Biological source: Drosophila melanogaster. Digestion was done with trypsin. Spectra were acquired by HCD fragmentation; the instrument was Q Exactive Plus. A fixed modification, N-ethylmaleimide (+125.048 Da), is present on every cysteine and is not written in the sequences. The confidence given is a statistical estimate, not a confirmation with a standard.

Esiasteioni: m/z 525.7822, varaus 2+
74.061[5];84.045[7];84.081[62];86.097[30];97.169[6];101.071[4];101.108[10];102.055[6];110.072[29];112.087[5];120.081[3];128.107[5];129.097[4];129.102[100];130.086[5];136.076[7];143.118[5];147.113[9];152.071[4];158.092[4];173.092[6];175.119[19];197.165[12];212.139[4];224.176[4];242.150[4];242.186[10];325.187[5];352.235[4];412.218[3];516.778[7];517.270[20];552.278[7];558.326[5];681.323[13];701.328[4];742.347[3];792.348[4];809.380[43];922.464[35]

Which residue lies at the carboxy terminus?
R (arginine).

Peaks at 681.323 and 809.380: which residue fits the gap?
That is a gap of 128.057, so it matches glutamine (Q) (residue mass 128.059).

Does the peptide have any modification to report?
Negative.

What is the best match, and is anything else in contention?
KLQETFER (very high, 99%)

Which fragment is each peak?
- Imm-T, 74.061
- Imm-E-H2O, 84.045
- Imm-K-NH3, 84.081
- Imm-L/I, 86.097
- Imm-Q, 101.071
- a1, 101.108
- Imm-E, 102.055
- Imm-R-NH3, 112.087
- Imm-F, 120.081
- y1-NH3, 158.092
- y1, 175.119
- b2-H2O, 224.176
- internal LQ, 242.150
- b2, 242.186
- b3-H2O, 352.235
- p-H2O²⁺, 516.778
- p-NH3²⁺, 517.270
- y4, 552.278
- y5, 681.323
- y6-NH3, 792.348
- y6, 809.380
- y7, 922.464

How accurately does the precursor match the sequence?
Error in ppm: -0.7 (calculated m/z 525.7826).